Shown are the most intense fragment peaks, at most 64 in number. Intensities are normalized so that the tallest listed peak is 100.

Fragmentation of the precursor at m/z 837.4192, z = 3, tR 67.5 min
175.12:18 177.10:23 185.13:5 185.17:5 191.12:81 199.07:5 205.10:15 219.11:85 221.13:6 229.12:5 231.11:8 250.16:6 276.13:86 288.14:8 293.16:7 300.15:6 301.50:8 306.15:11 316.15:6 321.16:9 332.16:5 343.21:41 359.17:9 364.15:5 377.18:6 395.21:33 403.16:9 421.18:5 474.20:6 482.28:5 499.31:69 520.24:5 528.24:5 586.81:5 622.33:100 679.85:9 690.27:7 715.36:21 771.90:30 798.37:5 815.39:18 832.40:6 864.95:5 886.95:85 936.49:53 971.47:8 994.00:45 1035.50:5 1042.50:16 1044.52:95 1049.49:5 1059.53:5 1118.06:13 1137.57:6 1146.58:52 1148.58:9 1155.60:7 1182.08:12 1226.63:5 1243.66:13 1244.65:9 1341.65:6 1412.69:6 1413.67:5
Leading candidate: FAGFTDVTELADAIAGVW[Dioxidation]DRPAR
Est. probability: 90%
Mods: dioxidation on W18; Chemical formula: C112H168N30O36; Calculated monoisotopic mass: 2509.2238 Da; Error: +4.8 ppm; Intensity explained: 86%; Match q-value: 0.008; Measured neutral mass: 2509.236 Da; Stretches of unproven order: T8-E9, A15-V17, W18-D19, P21-A22
Labelled peaks: y11 2+ at 622.33 | y19 2+ at 1044.52 | b3 at 276.13 | y16 2+ at 886.95 | b2 at 219.11 | a2 at 191.12 | y4 at 499.31 | y17 2+ at 936.49 | y21 2+ at 1146.58 | y18 2+ at 994.00 | y3 at 343.21 | y14 2+ at 771.90 | internal GF-CO at 177.10 | y13 2+ at 715.36 | y6-NH3 at 815.39 | y1 at 175.12 | y9-NH3 at 1042.50 | internal GF at 205.10 | y20 2+ at 1118.06 | y11 at 1243.66 | y22 2+ at 1182.08 | internal GFT at 306.15 | y12 2+ at 679.85 | internal GFT-H2O at 288.14 | y8-NH3 at 971.47 | y10-NH3 at 1155.60 | y6 at 832.40 | y21-H2O 2+ at 1137.57 | y12-NH3 at 1341.65 | y13-NH3 at 1412.69 | internal AGFT at 377.18 | y4 2+ at 250.16 | internal LAD at 300.15 | internal TDV at 316.15 | internal FTD at 364.15 | y9 at 1059.53 | y10 2+ at 586.81 | internal LA at 185.13 | y4-NH3 at 482.28 | y11-NH3 at 1226.63

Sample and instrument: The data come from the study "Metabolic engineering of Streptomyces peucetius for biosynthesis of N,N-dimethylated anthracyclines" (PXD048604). The sample was prepared from Streptomyces peucetius subsp. caesius. Digestion: trypsin. Instrument: Q Exactive HF (fragmentation by HCD).